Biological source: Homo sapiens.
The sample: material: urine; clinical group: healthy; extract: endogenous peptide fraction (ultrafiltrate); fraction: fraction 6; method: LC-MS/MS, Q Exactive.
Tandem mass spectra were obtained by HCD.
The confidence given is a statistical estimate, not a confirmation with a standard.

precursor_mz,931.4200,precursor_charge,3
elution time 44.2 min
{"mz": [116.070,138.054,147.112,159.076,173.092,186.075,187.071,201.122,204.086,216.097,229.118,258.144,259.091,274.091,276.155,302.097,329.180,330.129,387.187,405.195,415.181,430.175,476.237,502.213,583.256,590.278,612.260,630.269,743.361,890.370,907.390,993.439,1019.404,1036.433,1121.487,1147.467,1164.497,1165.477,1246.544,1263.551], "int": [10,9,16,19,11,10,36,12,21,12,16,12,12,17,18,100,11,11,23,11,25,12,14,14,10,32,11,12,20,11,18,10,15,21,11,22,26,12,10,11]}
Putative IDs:
1) DADLSQLQTEVEEAVQEC(+57.02)R(+0.98)NAEEK (65%)
2) DADLSQLQTEVEEAVQEC(+57.02)RN(+0.98)AEEK (30%)
The fragments leave the site open.
Protein's organism: Homo sapiens
Annotation for the first candidate: y1 (147.11) | a2 (159.08) | b2 (187.07) | LS internal (201.12) | SQ internal (216.10) | DL internal (229.12) | y2-H2O (258.14) | EE internal (259.09) | y2 (276.16) | b3 (302.10) | LSQ internal (329.18) | EEA internal (330.13) | y3-H2O (387.19) | y3 (405.20) | b4 (415.18) | y4 (476.24) | b5 (502.21) | y5 (590.28) | b6-H2O (612.26) | b6 (630.27) | b7 (743.36) | y7-NH3 (890.37) | y7 (907.39) | y8-NH3 (1019.40) | y8 (1036.43) | y9-NH3 (1147.47) | y9 (1164.50) | y10-NH3 (1246.54) | y10 (1263.55)